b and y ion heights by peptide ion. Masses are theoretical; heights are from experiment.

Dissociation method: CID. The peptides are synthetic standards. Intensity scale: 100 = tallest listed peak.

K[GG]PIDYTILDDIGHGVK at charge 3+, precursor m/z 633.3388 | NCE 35
227.1446 4 b3^2
246.1812 2 y2
249.1452 2 y5^2
303.2027 10 y3
305.6872 11 y6^2
340.1979 5 b2
363.2007 9 y7^2
416.7136 6 b6^2
420.7141 12 y8^2
440.2616 11 y4
453.2820 9 b3
473.2556 9 b7^2
477.2562 38 y9^2
497.2831 47 y5
529.7977 4 b8^2
533.7982 16 y10^2
568.3090 12 b4
584.3220 5 y11^2
587.3112 5 b9^2
610.3671 33 y6
644.8246 4 b10^2
665.8537 10 y12^2
701.3666 7 b11^2
723.3672 8 y13^2
725.3940 33 y7
729.8774 1 b12^2
731.3723 14 b5
779.9092 10 y14^2
798.4069 21 b13^2
826.9175 50 b14^2
828.4356 42 y15^2
832.4199 46 b6
840.4210 100 y8
876.4518 28 b15^2
945.5040 54 b7
953.5051 58 y9
1058.5880 4 b8
1066.5891 7 y10
1167.6368 1 y11
1173.6150 3 b9
1288.6420 8 b10

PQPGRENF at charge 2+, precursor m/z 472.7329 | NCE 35
226.1186 39 b2
360.1772 3 y6^2
390.1934 2 b7^2
719.3471 100 y6

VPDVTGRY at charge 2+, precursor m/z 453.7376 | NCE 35
182.0812 2 y1
197.1284 3 b2
312.1554 6 b3
363.2007 2 b7^2
395.2037 7 y3
404.2034 100 y7^2
411.2238 4 b4
496.2514 14 y4
595.3198 6 y5
710.3468 15 y6
807.3995 7 y7

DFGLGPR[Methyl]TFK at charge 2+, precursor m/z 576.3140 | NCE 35
263.1026 8 b2
294.1812 1 y2
320.1241 22 b3
360.2136 4 y6^2
395.2289 2 y3
416.7556 7 y7^2
433.2082 3 b4
445.2664 32 y8^2
490.2296 4 b5
518.8005 100 y9^2
662.3984 15 y5
719.4199 48 y6
757.3992 2 b7
832.5040 4 y7
858.4468 3 b8
889.5254 12 y8
1005.5153 9 b9

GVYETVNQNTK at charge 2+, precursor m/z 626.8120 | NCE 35
248.1605 4 y2
320.1605 11 b3
362.2034 16 y3
402.7141 2 y7^2
449.2031 15 b4
490.2620 15 y4
548.7671 100 y9^2
550.2507 19 b5
604.3049 79 y5
649.3192 20 b6
703.3734 33 y6
763.3621 7 b7
804.4210 52 y7
891.4207 9 b8
933.4636 24 y8
1005.4636 4 b9
1096.5270 8 y9
1106.5112 8 b10

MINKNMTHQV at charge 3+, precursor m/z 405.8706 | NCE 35
245.1318 10 b2
246.1448 3 y2
308.1496 1 y5^2
365.1711 1 y6^2
366.6802 6 b6^2
383.2037 3 y3
429.2185 2 y7^2
484.2514 9 y4
485.7335 5 b8^2
486.2400 100 y8^2
542.7820 47 y9^2
549.7628 4 b9^2
601.3126 2 b5
615.2919 2 y5
729.3348 1 y6

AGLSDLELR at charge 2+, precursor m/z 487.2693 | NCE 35
175.1190 5 y1
242.1499 15 b3
288.2030 18 y2
329.1819 12 b4
417.2456 26 y3
423.2400 57 y7^2
444.2089 15 b5
451.7507 8 y8^2
530.3297 28 y4
557.2930 10 b6
645.3566 46 y5
686.3356 10 b7
732.3887 100 y6
799.4196 8 b8
845.4727 6 y7
902.4942 4 y8

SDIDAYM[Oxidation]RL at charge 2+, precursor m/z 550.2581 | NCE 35
203.0663 10 b2
288.2030 14 y2
316.1503 14 b3
431.1772 19 b4
435.2384 29 y3
449.2286 67 y7^2
484.7108 43 b8^2
502.2144 62 b5
506.7420 10 y8^2
598.3018 71 y4
665.2777 14 b6
669.3389 43 y5
784.3658 100 y6
812.3131 10 b7
897.4499 14 y7
968.4142 5 b8

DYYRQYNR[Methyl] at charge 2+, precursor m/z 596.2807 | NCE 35
189.1346 2 y1
279.0975 1 b2
303.1775 2 y2
457.2356 2 y6^2
466.2408 3 y3
538.7672 100 y7^2
726.3206 1 b5
889.3839 3 b6
1003.4268 7 b7

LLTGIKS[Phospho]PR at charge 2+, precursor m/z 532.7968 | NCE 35
175.1190 16 y1
227.1754 6 b2
272.1717 100 y2
284.1362 1 y4^2
328.2231 3 b3
340.6782 5 y5^2
369.1889 2 y6^2
385.2445 4 b4
419.7128 28 y7^2
439.1701 14 y3
476.2548 14 y8^2
498.3286 11 b5
567.2650 10 y4
626.4236 3 b6
680.3491 3 y5
737.3705 8 y6
793.4219 16 b7
838.4183 10 y7

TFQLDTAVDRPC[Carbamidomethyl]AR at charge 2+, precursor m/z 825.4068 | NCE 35
377.1819 4 b3
472.7402 3 y8^2
490.2660 3 b4
503.2395 41 y4
523.2640 100 y9^2
580.7775 3 y10^2
605.2930 5 b5
637.3195 4 y11^2
659.3406 63 y5
701.3488 11 y12^2
706.3406 4 b6
738.3510 2 b13^2
774.3676 6 y6
777.3777 7 b7
873.4360 1 y7
876.4462 7 b8
944.4731 1 y8
991.4731 12 b9
1045.5208 5 y9
1147.5742 15 b10
1160.5477 2 y10
1273.6317 2 y11
1401.6903 1 y12
1404.6576 1 b12
1475.6947 5 b13